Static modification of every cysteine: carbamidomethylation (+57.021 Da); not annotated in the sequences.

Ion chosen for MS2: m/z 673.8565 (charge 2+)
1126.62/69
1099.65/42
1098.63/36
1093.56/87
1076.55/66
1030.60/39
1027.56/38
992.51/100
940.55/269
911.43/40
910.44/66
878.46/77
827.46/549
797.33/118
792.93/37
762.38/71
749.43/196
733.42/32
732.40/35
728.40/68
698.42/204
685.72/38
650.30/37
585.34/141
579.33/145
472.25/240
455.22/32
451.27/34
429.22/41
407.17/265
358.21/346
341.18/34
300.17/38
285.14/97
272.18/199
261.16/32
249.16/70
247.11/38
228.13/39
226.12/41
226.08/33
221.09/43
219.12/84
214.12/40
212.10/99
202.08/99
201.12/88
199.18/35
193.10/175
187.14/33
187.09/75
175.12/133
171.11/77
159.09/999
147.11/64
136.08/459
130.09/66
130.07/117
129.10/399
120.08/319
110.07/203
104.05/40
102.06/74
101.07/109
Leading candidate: GYWIEILNPNK (high)
Mods: none
Calculated monoisotopic mass: 1345.7030 Da
Cleavages seen: 9 of 10
Taxon: Homo sapiens
Precursor neutral mass: 1345.698 Da
Residues whose order the peaks leave open: G1-Y2
Fragment matches:
1126.62/69 y(9)
1099.65/42 ?
1098.63/36 ?
1093.56/87 ?
1076.55/66 ?
1030.60/39 ?
1027.56/38 ?
992.51/100 ?
940.55/269 y(8)
911.43/40 ?
910.44/66 ?
878.46/77 ?
827.46/549 y(7)
797.33/118 ?
792.93/37 ?
762.38/71 b(6)
749.43/196 ?
733.42/32 ?
732.40/35 ?
728.40/68 ?
698.42/204 y(6)
685.72/38 ?
650.30/37 ?
585.34/141 y(5)
579.33/145 ?
472.25/240 y(4)
455.22/32 y(4)-NH3
451.27/34 ?
429.22/41 int. WIE
407.17/265 b(3)
358.21/346 y(3)
341.18/34 y(3)-NH3
300.17/38 int. WI
285.14/97 ?
272.18/199 int. WI-CO
261.16/32 y(2)
249.16/70 ?
247.11/38 ?
228.13/39 int. LN
226.12/41 ?
226.08/33 ?
221.09/43 b(2)
219.12/84 ?
214.12/40 ?
212.10/99 int. NP
202.08/99 ?
201.12/88 ?
199.18/35 ?
193.10/175 a(2)
187.14/33 ?
187.09/75 ?
175.12/133 ?
171.11/77 ?
159.09/999 Imm-W
147.11/64 y(1)
136.08/459 Imm-Y
130.09/66 y(1)-NH3
130.07/117 ?
129.10/399 y(1)-H2O
120.08/319 ?
110.07/203 ?
104.05/40 ?
102.06/74 Imm-E
101.07/109 ?

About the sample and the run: The sample was obtained from Homo sapiens. Tryptic digests of Jurkat lysates; K-GG peptide immunoprecipitation with crosslinked antibody; offline basic reversed-phase fractionation (8 fractions) for SILAC samples; LC-MS/MS on Q Exactive. Sample details: extract: K-GG peptide immunoprecipitation; treatment: none. The data were collected using HCD fragmentation.